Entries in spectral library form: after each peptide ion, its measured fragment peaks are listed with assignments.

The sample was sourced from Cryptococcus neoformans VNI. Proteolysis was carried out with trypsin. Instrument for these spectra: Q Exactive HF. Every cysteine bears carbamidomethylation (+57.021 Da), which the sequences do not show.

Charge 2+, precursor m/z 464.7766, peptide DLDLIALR
70.066 | 21,
86.097 | 168 immonium L/I,
88.040 | 40 a1+,
129.102 | 12,
141.102 | 12,
159.091 | 26,
170.060 | 36,
175.119 | 71 y1+,
183.113 | 31,
185.128 | 12 int IA,
201.123 | 999 a2+,
212.248 | 73,
229.118 | 277 b2+,
271.176 | 13 y2-NH3+,
272.158 | 13,
288.202 | 36 y2+,
326.134 | 16 b3-H2O+,
344.144 | 291 b3+,
359.239 | 235 y3+,
429.235 | 18 a4+,
457.229 | 48 b4+,
472.323 | 290 y4+,
532.327 | 13,
585.407 | 192 y5+,
645.410 | 10,
700.434 | 358 y6+,
742.463 | 14
Certainty: 99%

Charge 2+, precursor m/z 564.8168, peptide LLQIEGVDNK
52.930 | 47,
61.643 | 40,
70.066 | 73,
72.081 | 609 immonium V,
86.097 | 628 immonium L/I,
101.071 | 299 immonium Q,
101.917 | 45,
107.225 | 51,
110.285 | 41,
116.071 | 83,
120.081 | 74,
125.174 | 47,
129.103 | 105 y1-H2O+,
136.076 | 90,
147.112 | 70 y1+,
157.133 | 68,
164.428 | 62,
199.180 | 571 a2+,
212.820 | 208,
212.833 | 999,
213.160 | 73,
225.123 | 63,
227.175 | 272 b2+,
242.150 | 132 int LQ,
261.155 | 129 y2+,
262.119 | 65,
304.034 | 134,
340.131 | 52,
355.234 | 271 b3+,
376.182 | 128 y3+,
442.276 | 78,
442.728 | 62 y8-H2O++,
529.308 | 95,
532.271 | 121 y5+,
661.313 | 126 y6+,
774.400 | 117 y7+
Certainty: 99%